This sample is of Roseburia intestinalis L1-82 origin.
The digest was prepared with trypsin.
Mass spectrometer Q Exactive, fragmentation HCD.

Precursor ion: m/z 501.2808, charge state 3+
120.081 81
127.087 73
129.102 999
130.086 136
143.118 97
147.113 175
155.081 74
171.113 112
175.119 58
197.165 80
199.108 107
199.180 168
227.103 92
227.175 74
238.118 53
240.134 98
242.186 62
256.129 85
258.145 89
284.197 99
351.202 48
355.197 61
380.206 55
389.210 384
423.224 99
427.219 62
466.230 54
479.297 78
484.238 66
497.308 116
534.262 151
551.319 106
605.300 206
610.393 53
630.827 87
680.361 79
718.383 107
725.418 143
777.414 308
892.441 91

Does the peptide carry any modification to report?
No reportable modification.

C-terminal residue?
That is lysine (K).

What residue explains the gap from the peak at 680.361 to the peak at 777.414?
Here the gap is 97.053, a match for proline (P) with its residue mass of 97.053.

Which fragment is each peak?
- 147.11: y1 +K
- 423.22: y3 +FE
- 551.32: y4 +K
- 680.36: y5 +E
- 777.41: y6 +P
- 389.21: y6(2+)
- 892.44: y7 +D
- 630.83: y11(2+)
- 242.19: b2 +KL
- 497.31: b5 +GPT
- 610.39: b6 +L
- 725.42: b7 +D
- 129.10: y1-18
- 130.09: y1-17
- 258.15: y2-18
- 380.21: y6-18(2+)
- 479.30: b5-18
- 127.09: internal GP-28
- 143.12: internal LG-28
- 155.08: internal GP
- 171.11: internal LG
- 199.11: internal PT
- 227.10: internal PE
- 238.12: internal GPT-18
- 256.13: internal GPT
- 355.20: internal PEK
- 427.22: internal PTLD
- 120.08: immonium F

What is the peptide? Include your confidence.
KLGPTLDPEKFEK
Posterior probability: 0.99

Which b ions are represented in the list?
b2, b5, b6 and b7.

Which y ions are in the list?
y1, y3, y4, y5, y6, y7 and y11.

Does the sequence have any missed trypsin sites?
2 missed: after K1 and K10.